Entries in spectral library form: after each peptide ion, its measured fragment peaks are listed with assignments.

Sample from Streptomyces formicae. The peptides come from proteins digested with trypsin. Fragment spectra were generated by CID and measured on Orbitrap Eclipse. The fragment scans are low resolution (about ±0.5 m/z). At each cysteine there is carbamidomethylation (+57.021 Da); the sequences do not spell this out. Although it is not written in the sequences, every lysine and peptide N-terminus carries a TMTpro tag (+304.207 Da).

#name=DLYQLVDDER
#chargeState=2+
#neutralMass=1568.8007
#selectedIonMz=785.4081
m/z;Relative intensity [%];assignment
287.18;3;y2-NH3
304.18;33;y2
419.18;13;y3
420.26;20;b1
502.61;2;
517.23;3;y4-NH3
533.38;6;b2
534.16;2;
602.74;4;
633.22;4;y5
638.27;7;
638.72;4;
687.70;4;
688.12;4;
696.30;8;b3
735.41;5;
741.58;3;
746.18;4;
749.09;3;
750.37;3;
750.76;2;
752.30;2;
753.01;3;
757.33;3;
758.67;3;
759.08;5;
762.30;3;
764.46;5;
767.52;10;
768.28;3;
776.34;5;
776.89;4;
824.42;13;b4
825.55;3;b4 M+1
874.32;3;
909.54;3;a5
937.54;11;b5
952.02;3;
981.38;2;
1015.50;3;
1036.65;16;b6
1037.45;9;y8
1090.69;3;
1150.57;33;y9
1151.56;47;b7
1152.58;3;b7 M+1
1265.61;3;
1266.65;100;b8
1267.63;16;b8 M+1
1337.76;3;
1340.65;6;
1395.63;10;b9
1396.69;3;b9 M+1
1397.61;3;
1408.68;14;
1409.66;26;
1410.57;9;
1411.65;9;
1412.60;23;
1413.07;3;
1413.67;17;
1414.72;15;
1415.69;23;
1416.64;3;
Confidence: very high, 99%

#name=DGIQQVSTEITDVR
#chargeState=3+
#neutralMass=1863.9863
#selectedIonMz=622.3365
m/z;Relative intensity [%];assignment
274.22;20;y2
295.54;5;
359.62;15;
360.26;6;
368.33;6;
389.21;39;y3
390.24;7;y3 M+1
423.76;60;b5^2
424.28;12;
459.20;7;b2-H2O
472.65;6;
473.21;99;y4-NH3 or b6^2
473.78;36;
490.28;35;y4
507.65;6;
516.79;36;b7^2
517.34;5;
548.87;7;
549.29;8;
549.68;4;
558.21;29;
558.80;14;
561.77;13;
567.30;5;b8^2
572.85;7;
574.67;6;
587.50;5;
590.38;20;b3
594.29;5;
595.92;14;
601.60;5;
603.28;30;y5
604.32;18;
604.84;7;
605.25;5;
610.25;100;
610.60;84;
613.45;8;
631.84;10;b9^2
688.31;39;b10^2
688.81;14;
689.16;6;
718.22;6;
718.54;8;b4
732.25;14;y6
732.55;8;
738.38;7;
738.86;65;b11^2
739.44;14;
762.37;5;
796.40;12;b12^2
833.36;16;y7
833.74;5;
845.90;17;b13^2
846.40;51;
847.44;7;
884.22;8;
884.53;10;
920.49;59;y8
921.36;23;y8 M+1
921.76;5;
945.57;17;b6
1019.42;8;y9
1020.37;5;y9 M+1
Confidence: very high, 99%

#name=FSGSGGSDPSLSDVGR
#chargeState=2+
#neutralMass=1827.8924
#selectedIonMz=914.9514
m/z;Relative intensity [%];assignment
331.18;6;y3
424.25;1;a1
452.29;4;b1
533.28;1;y5
539.37;2;b2
596.36;1;b3
683.38;2;b4
797.39;1;b6
812.44;4;y8-H2O
829.97;1;
830.43;99;y8
831.43;13;y8 M+1
862.35;1;
883.96;1;
884.42;2;b7
896.97;4;
899.88;1;
905.93;2;parent-H2O^2
945.43;1;
981.45;3;b8-H2O
998.49;3;
999.47;100;b8
1000.49;9;b8 M+1
1146.53;3;y12
1183.53;1;b10
1233.56;1;
1290.65;4;y14
1296.68;2;b11
1377.62;8;y15
1378.66;2;y15 M+1
1383.64;1;b12
1480.75;1;
1498.67;14;b13
1499.60;2;b13 M+1
1597.71;1;
1599.72;2;
1654.77;1;b15
1667.72;1;
1668.77;6;
1669.69;2;
1670.72;3;
1671.74;7;
1672.75;5;
1673.77;6;
1674.72;4;
Confidence: very high, 99%

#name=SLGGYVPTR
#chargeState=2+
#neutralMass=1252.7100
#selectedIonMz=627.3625
m/z;Relative intensity [%];assignment
303.19;8;
356.19;32;y3-NH3
373.20;17;y3
392.26;13;b1
451.23;21;
452.21;6;
462.74;5;
476.74;8;
487.18;5;b2-H2O
505.32;12;b2
515.35;12;
522.43;9;
533.76;15;
534.37;25;a3
562.30;6;b3
564.38;4;
565.30;8;
566.04;7;
566.42;9;
569.87;7;
585.56;9;
586.52;5;
592.45;44;
596.24;8;
601.03;10;
605.32;9;
606.43;10;
609.21;7;
609.79;9;
614.33;9;
615.22;8;
615.62;7;
616.01;7;
618.35;53;parent-H2O^2
634.37;11;
683.92;16;
714.85;16;
715.48;8;
749.41;22;y7
782.44;25;b5
782.96;5;
789.87;17;
814.41;18;
815.48;13;
853.52;7;a6
862.45;18;y8
863.39;6;
881.52;86;b6
882.46;12;b6 M+1
929.43;11;
949.54;8;
1024.55;15;
1078.50;4;
1079.53;15;b8
1092.61;23;
1093.58;82;
1094.55;17;
1095.58;28;
1096.58;73;
1097.59;81;
1098.22;6;
1098.60;100;
1099.58;57;
1126.58;7;
Confidence: very high, 99%